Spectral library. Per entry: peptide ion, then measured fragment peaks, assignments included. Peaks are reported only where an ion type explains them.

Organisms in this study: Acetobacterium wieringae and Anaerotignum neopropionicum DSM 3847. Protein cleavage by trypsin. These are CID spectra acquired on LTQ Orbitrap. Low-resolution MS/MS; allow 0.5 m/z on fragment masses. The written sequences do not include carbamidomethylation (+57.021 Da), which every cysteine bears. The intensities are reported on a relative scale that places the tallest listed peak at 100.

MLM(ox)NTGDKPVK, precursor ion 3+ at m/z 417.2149
172.0: 4 <y3^2>
217.1: 14 <a2>
245.0: 5 <b2>
322.2: 2 <y6^2>
429.7: 5 <y8^2>
471.2: 12 <y4>
503.5: 100 <y9^2>
559.8: 70 <y10^2>
643.5: 2 <y6>
How sure: 99%

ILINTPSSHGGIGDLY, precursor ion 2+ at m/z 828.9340
454.3: 5 <b4>
537.3: 11 <b5-H2O>
555.3: 12 <b5>
580.3: 5 <y5>
682.1: 87 <b14^2>
694.2: 7 <y7>
715.7: 44 <y14^2>
738.3: 61 <b15^2>
819.8: 43 <p-H2O^2>
963.5: 8 <b9>
964.6: 5 <b9 isotope>
1005.3: 8 <y10>
1020.5: 5 <b10>
1077.6: 10 <b11>
1102.4: 100 <y11>
1103.4: 32 <y11 isotope>
1190.5: 59 <b12>
1203.4: 30 <y12>
1247.6: 9 <b13>
1248.6: 5 <b13 isotope>
1299.5: 7 <y13-H2O>
1317.5: 40 <y13>
1318.6: 16 <y13 isotope>
1430.6: 11 <y14>
How sure: 99%

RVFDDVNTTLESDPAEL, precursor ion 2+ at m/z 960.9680
429.2: 26 <y4>
500.3: 6 <b4-H2O>
544.4: 7 <y5>
631.2: 8 <y6>
633.3: 5 <b5>
732.5: 18 <b6>
742.3: 6 <y7-H2O>
760.3: 20 <y7>
830.9: 9 <b15^2>
846.6: 12 <b7>
873.6: 8 <y8>
886.6: 47 <b16-H2O^2>
895.4: 68 <b16^2>
929.3: 9 <b8-H2O>
947.4: 27 <b8>
952.1: 7 <p-H2O^2>
1030.4: 6 <b9-H2O>
1048.6: 25 <b9>
1075.4: 5 <y10>
1161.6: 83 <b10>
1189.6: 9 <y11>
1290.6: 45 <b11>
1377.7: 25 <b12>
1474.6: 9 <b13-H2O>
1492.8: 100 <b13>
1660.7: 6 <b15>
How sure: 99%